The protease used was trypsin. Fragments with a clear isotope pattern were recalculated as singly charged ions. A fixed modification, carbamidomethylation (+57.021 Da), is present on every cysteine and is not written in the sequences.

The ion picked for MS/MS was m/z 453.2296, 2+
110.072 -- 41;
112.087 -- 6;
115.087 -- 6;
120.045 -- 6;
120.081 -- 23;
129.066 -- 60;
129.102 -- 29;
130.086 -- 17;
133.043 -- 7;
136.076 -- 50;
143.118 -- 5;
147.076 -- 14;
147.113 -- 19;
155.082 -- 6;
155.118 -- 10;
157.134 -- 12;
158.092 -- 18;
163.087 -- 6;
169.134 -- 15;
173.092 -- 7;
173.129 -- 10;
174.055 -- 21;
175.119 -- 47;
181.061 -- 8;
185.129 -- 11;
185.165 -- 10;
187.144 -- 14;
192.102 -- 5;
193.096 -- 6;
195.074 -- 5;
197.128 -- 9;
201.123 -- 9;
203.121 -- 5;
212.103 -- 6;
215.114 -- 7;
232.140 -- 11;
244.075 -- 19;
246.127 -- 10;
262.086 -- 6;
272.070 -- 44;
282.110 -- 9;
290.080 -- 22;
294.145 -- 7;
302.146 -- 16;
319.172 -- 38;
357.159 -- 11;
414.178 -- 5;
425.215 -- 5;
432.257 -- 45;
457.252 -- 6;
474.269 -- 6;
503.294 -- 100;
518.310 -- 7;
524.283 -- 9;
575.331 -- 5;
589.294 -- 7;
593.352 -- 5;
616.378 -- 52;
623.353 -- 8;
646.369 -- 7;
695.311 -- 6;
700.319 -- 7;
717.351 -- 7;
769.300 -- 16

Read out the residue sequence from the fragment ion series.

With m/z 453.2296 and charge 2+, the precursor has a neutral mass of 904.445 Da.

y series, C-terminal end first, starting from the mass of water plus a proton (19.018):
y1 175.119: +156.101 = R
y2 232.140: +57.021 = G
y3 319.172: +87.032 = S
y4 432.257: +113.085 = L/I
y5 503.294: +71.037 = A
y6 616.378: +113.084 = L/I
The whole peptide (MH+) lies 289.07 above the last y ion, matching a gap, perhaps C(+57.02) + E

So far the sequence reads [289.07]LALSGR, with masses in place of the unread parts. L is written for L/I.

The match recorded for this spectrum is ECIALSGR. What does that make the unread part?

EC(cam) accounts for the 289.07 gap (calc. 289.073).
Calculated mass 904.444 Da; observed 904.445 Da.

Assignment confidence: 99%
Marked peaks: 175.119 = y1 +R, 232.140 = y2 +G, 319.172 = y3 +S, 432.257 = y4 +L, 503.294 = y5 +A, 616.378 = y6 +I, 290.080 = b2 +EC, 158.092 = y1-NH3, 215.114 = y2-NH3, 302.146 = y3-NH3, 272.070 = b2-H2O, 262.086 = a2, 112.087 = immonium R-NH3, 133.043 = immonium C(cam)